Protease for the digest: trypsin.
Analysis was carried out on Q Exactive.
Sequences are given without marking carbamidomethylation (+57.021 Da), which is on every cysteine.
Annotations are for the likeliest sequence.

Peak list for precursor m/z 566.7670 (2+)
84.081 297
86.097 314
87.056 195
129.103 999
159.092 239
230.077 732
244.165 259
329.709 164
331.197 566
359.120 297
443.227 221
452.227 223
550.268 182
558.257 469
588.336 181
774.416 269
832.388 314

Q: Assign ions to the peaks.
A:
y2 +PK	244.165
y3 +S	331.197
y5 +EK	588.336
y6 +W	774.416
b2 +ND	230.077
b3 +E	359.120
y1-H2O	129.103
y7-H2O^2	443.227
a1	87.056
precursor-NH3^2	558.257
immonium K-NH3	84.081
immonium W	159.092

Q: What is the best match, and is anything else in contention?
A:
  NDEWEKSPK | 99%

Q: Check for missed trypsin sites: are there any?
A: 1; cleavage was missed after K6.